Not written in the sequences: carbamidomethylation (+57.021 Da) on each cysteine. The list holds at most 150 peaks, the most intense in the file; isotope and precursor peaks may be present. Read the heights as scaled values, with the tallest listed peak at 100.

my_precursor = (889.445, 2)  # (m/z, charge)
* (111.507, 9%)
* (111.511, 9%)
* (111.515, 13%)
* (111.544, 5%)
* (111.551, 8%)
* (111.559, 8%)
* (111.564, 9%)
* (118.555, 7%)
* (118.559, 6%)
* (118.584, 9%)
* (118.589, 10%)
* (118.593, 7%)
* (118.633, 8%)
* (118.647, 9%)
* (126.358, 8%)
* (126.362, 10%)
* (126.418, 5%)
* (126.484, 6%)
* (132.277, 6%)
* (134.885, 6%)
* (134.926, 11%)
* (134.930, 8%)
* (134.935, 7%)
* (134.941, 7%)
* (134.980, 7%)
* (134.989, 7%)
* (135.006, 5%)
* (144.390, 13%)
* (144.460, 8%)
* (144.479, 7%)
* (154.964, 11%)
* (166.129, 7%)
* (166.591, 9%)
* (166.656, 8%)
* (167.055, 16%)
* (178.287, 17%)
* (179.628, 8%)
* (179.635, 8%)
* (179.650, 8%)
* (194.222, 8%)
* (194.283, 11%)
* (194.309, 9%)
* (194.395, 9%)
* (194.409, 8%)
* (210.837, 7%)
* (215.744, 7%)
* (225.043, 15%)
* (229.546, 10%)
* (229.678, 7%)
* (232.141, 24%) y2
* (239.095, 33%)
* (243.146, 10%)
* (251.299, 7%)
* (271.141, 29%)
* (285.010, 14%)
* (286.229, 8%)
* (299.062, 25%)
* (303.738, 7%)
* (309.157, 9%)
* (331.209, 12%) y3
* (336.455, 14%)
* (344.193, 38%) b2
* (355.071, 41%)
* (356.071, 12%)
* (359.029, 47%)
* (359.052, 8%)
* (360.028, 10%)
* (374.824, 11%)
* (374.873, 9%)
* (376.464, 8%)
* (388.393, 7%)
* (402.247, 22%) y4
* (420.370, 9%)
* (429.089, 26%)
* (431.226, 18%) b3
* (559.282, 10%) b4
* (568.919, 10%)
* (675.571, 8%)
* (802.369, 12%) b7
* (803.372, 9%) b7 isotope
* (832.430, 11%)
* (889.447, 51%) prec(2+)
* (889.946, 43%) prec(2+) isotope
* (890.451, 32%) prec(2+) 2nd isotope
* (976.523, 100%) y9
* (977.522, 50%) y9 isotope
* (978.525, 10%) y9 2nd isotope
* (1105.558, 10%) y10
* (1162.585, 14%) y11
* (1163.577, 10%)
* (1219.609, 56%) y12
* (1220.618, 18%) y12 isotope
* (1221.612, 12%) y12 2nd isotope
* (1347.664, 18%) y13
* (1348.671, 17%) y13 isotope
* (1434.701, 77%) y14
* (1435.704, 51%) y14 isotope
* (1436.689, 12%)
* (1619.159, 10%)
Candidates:
- TK(gg)SQGGEPTYNVAVGR (prob. 99%)
Mods: a diglycine remnant of ubiquitin on K2
Chemical formula: C74H120N24O27
Matched intensity: 46%
Bonds covered: 9 of 15
Protein's organism: Homo sapiens
Neutral mass: 1776.875 Da
Order not fixed by the main ion series: T1-K2, P8-V12, G15-R16

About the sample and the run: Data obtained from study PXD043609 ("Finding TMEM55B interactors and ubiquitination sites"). In terms of species, the sample is from Homo sapiens. Recorded for this sample: strain: U2OS; material: cells; genotype: overexpression of TMEM55B-GFP; extract: GFP immunoprecipitation, gel bands. enzyme=trypsin. Precursors were fragmented using HCD; instrument: Orbitrap Fusion Lumos.